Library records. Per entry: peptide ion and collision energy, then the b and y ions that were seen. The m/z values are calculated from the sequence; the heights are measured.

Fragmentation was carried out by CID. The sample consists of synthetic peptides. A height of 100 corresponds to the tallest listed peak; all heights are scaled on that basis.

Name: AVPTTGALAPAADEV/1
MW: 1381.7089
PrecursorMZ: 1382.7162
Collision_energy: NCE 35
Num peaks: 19
433.193 1 y4
527.282 1 b6
598.320 1 b7
601.283 32 y6
672.320 18 y7
711.404 4 b8
782.441 31 b9
785.404 4 y8
856.441 1 y9
879.493 1 b10
913.463 3 y10
950.531 4 b11
1014.510 3 y11
1021.568 10 b12
1115.558 1 y12
1136.595 4 b13
1212.611 100 y13
1265.637 13 b14
1311.679 1 y14

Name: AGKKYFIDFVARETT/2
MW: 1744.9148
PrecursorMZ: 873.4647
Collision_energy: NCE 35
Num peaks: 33
257.161 3 b3
350.156 2 y3
385.256 9 b4
412.219 1 y7 2+
462.253 1 b8 2+
506.257 10 y4
526.275 1 y9 2+
548.319 15 b5
577.294 22 y5
585.321 1 b10 2+
620.840 1 b11 2+
676.362 12 y6
681.340 1 y11 2+
695.388 15 b6
698.890 16 b12 2+
745.388 38 y12 2+
763.412 41 b13 2+
808.472 28 b7
809.435 23 y13 2+
813.936 100 b14 2+
823.431 86 y7
923.499 43 b8
938.458 44 y8
1051.542 40 y9
1070.567 8 b9
1169.635 16 b10
1198.610 62 y10
1240.672 11 b11
1361.674 71 y11
1396.774 1 b12
1489.769 13 y12
1525.816 1 b13
1617.864 1 y13

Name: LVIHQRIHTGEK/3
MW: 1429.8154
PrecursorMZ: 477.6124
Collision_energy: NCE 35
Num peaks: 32
147.113 1 y1
167.092 1 y3 2+
213.160 8 b2
217.616 1 y4 2+
276.155 1 y2
286.145 1 y5 2+
296.184 1 b5 2+
326.244 1 b3
333.177 1 y3
342.687 1 y6 2+
374.235 2 b6 2+
420.738 7 y7 2+
430.777 1 b7 2+
434.225 3 y4
463.303 3 b4
484.767 5 y8 2+
499.306 1 b8 2+
549.830 1 b9 2+
553.297 20 y9 2+
571.283 1 y5
578.341 1 b10 2+
591.361 2 b5
609.839 100 y10 2+
642.862 18 b11 2+
659.373 11 y11 2+
684.367 1 y6
747.462 1 b6
840.469 1 y7
860.547 1 b7
968.527 1 y8
997.605 1 b8
1105.586 1 y9

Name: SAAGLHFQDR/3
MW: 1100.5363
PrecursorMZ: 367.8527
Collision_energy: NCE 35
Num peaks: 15
145.577 1 y2 2+
209.606 1 y3 2+
230.114 1 b3
342.677 1 b7 2+
351.670 4 y5 2+
400.219 1 b5
464.220 4 b9 2+
472.241 100 y8 2+
507.759 22 y9 2+
537.278 1 b6
565.273 5 y4
684.346 1 b7
702.332 1 y5
815.416 1 y6
872.437 1 y7

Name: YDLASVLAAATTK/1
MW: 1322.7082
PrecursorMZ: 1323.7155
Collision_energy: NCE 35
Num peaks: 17
420.245 8 y4
463.219 7 b4
491.282 26 y5
562.320 27 y6
649.319 5 b6
675.404 35 y7
762.403 6 b7
774.472 10 y8
833.440 15 b8
861.504 13 y9
904.477 30 b9
932.541 8 y10
975.515 21 b10
1045.625 100 y11
1076.562 9 b11
1160.652 4 y12
1177.610 2 b12

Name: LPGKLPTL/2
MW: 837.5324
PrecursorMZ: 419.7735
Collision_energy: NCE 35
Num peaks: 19
132.102 1 y1
211.144 3 b2
233.150 1 y2
255.176 1 b5 2+
268.166 1 b3
286.194 1 y5 2+
303.702 1 b6 2+
314.705 1 y6 2+
330.202 2 y3
354.226 7 b7 2+
363.231 100 y7 2+
396.261 2 b4
443.286 1 y4
509.345 1 b5
571.381 1 y5
606.397 1 b6
628.403 15 y6
707.445 2 b7
725.456 9 y7

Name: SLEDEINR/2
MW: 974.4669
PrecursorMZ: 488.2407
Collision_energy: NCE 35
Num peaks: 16
175.119 3 y1
201.123 30 b2
266.148 1 y4 2+
289.162 16 y2
323.661 1 y5 2+
330.166 9 b3
388.183 10 y6 2+
402.246 16 y3
445.193 9 b4
531.289 9 y4
574.235 7 b5
646.315 39 y5
687.320 6 b6
775.358 100 y6
801.362 3 b7
888.442 1 y7

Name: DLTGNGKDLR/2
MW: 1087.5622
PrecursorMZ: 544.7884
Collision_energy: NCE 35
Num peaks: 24
175.119 4 y1
229.118 4 b2
288.203 96 y2
294.677 1 y5 2+
330.166 2 b3
351.698 1 y6 2+
380.209 3 y7 2+
387.187 1 b4
401.190 2 b8 2+
403.230 3 y3
430.733 15 y8 2+
457.733 2 b9 2+
487.275 11 y9 2+
501.230 2 b5
531.325 1 y4
558.252 1 b6
588.346 5 y5
686.347 5 b7
702.389 3 y6
759.411 9 y7
801.374 100 b8
860.458 8 y8
914.458 2 b9
973.543 1 y9

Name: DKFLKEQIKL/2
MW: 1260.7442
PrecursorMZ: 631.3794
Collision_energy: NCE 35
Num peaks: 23
244.129 10 b2
260.197 17 y2
373.281 15 y3
379.742 1 y6 2+
381.213 1 b6 2+
391.198 15 b3
436.284 1 y7 2+
445.243 1 b7 2+
501.340 10 y4
501.785 10 b8 2+
504.282 22 b4
509.818 14 y8 2+
565.832 61 b9 2+
573.866 100 y9 2+
630.382 1 y5
632.377 1 b5
758.477 32 y6
761.419 7 b6
871.561 34 y7
889.478 11 b7
1002.562 64 b8
1018.630 43 y8
1130.657 1 b9

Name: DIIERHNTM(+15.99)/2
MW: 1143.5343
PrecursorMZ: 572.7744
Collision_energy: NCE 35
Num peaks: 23
166.053 6 y1
229.118 26 b2
267.101 20 y2
314.177 2 b5 2+
337.656 3 y5 2+
342.202 11 b3
381.144 11 y3
382.706 5 b6 2+
402.177 9 y6 2+
439.728 31 b7 2+
458.719 94 y7 2+
471.245 7 b4
490.251 100 b8 2+
515.261 47 y8 2+
518.203 21 y4
627.346 30 b5
674.304 43 y5
764.405 50 b6
803.346 55 y6
878.448 33 b7
916.431 35 y7
979.496 13 b8
1029.515 1 y8

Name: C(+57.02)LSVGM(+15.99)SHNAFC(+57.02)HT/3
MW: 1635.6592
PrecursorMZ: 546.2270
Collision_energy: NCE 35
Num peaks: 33
209.081 1 y3 2+
257.124 1 y2
274.122 10 b2
282.615 1 y4 2+
318.134 1 y5 2+
361.154 4 b3
375.155 1 y6 2+
417.155 1 y3
444.689 1 b8 2+
460.222 1 b4
517.244 1 b5
537.229 7 b10 2+
560.719 1 y9 2+
564.224 1 y4
589.229 28 y10 2+
610.763 1 b11 2+
635.261 1 y5
638.763 14 y11 2+
664.279 1 b6
682.280 100 y12 2+
690.778 1 b12 2+
738.822 3 y13 2+
749.304 2 y6
751.311 1 b7
759.308 1 b13 2+
886.362 1 y7
888.370 1 b8
973.394 1 y8
1002.413 1 b9
1073.450 1 b10
1120.430 1 y9
1177.451 1 y10
1220.519 1 b11